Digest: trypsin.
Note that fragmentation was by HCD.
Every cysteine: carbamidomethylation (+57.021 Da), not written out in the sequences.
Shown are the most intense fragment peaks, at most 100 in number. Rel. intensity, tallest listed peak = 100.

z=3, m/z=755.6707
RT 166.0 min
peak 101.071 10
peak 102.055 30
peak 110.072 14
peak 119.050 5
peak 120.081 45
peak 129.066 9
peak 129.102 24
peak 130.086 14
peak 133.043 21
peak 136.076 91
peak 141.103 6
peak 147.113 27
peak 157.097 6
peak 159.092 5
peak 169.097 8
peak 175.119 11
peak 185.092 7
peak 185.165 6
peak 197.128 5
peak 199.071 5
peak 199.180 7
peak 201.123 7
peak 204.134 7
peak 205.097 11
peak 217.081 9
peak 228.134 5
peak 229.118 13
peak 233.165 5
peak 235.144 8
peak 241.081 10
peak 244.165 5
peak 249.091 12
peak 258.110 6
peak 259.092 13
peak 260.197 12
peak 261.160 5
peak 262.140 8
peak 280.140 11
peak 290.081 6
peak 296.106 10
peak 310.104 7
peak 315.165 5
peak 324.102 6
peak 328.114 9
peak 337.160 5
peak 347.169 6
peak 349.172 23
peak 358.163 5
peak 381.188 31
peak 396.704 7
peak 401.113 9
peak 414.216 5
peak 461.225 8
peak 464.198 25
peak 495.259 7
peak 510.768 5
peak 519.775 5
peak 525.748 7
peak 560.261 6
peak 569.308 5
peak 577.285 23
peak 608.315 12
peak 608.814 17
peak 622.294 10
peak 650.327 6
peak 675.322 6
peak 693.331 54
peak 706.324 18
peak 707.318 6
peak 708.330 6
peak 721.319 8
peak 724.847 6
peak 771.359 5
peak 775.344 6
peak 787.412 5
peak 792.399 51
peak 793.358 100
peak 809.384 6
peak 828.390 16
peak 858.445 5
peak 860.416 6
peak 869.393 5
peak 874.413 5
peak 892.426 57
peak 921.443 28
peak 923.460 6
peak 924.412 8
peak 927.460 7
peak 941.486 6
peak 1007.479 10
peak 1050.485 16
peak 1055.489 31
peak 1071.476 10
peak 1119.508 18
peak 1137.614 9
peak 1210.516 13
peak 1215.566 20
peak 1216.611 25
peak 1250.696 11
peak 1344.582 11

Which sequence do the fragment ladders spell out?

Neutral precursor mass: 2263.990 Da, from m/z 755.6707 at charge 3+.

The y ladder begins at 19.018 (water plus a proton) and is read from the C-terminus:
y1 147.113: +128.095 = K
y2 262.140: +115.027 = D
y3 349.172: +87.032 = S
y4 464.198: +115.026 = D
y5 577.285: +113.087 = L/I
y6 706.324: +129.039 = E
y7 793.358: +87.034 = S
y8 892.426: +99.068 = V
y9 1055.489: +163.063 = Y
The whole peptide (MH+) lies 1209.51 above the last y ion, matching a stretch of undetermined residues

b series, N-terminal residue first, counted from a proton (1.007):
b(n) 280.140: +279.133 = a stretch of undetermined residues
b(n) 381.188: +101.048 = T
b(n) 622.294: +241.106 = a stretch of undetermined residues
b(n) 693.331: +71.037 = A
b(n) 792.399: +99.068 = V
b(n) 921.443: +129.044 = E
b(n) 1050.485: +129.042 = E
b(n) 1210.516: +160.031 = C(+57.02)

These steps get as far as [279.133 Da]T[241.106 Da]AVEECYVSELDSDK, leaving the gaps open. L stands for leucine or isoleucine, which have the same mass.

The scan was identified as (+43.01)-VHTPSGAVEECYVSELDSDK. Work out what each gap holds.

The gap of 279.133 is (+43.01)-VH, calculated 279.133.
The gap of 241.106 is PSG, calculated 241.106.
Total: 2263.990 Da calculated, 2263.990 Da from the precursor.

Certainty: almost certain, 99%
Fragment assignments: 101.07 [int(GA-CO)]; 102.06 [Imm-E]; 110.07 [Imm-H]; 129.07 [int(GA)]; 129.10 [y1-H2O]; 130.09 [y1-NH3]; 133.04 [Imm-C(cam)]; 136.08 [Imm-Y]; 147.11 [y1]; 157.10 [int(PS-CO)]; 185.09 [int(PS)]; 199.07 [int(SE-H2O)]; 201.12 [int(VE-CO)]; 217.08 [int(SE)]; 228.13 [int(GAV)]; 229.12 [int(VE)]; 241.08 [int(EE-H2O)]; 259.09 [int(EE)]; 262.14 [y2]; 280.14 [b2]; 290.08 [int(EC)]; 296.11 [int(CY-CO)]; 315.17 [int(SGAV)]; 324.10 [int(CY)]; 347.17 [b7++]; 349.17 [y3]; 358.16 [int(VEE)]; 381.19 [b3]; 396.70 [b8++]; 461.23 [b9++]; 464.20 [y4]; 525.75 [b10++]; 560.26 [y5-NH3]; 577.29 [y5]; 622.29 [b6]; 675.32 [b7-H2O]; 693.33 [b7]; 706.32 [y6]; 775.34 [y7-H2O]; 792.40 [b8]; 793.36 [y7]; 874.41 [y8-H2O]; 892.43 [y8]; 921.44 [b9]; 1050.49 [b10]; 1055.49 [y9]; 1210.52 [b11]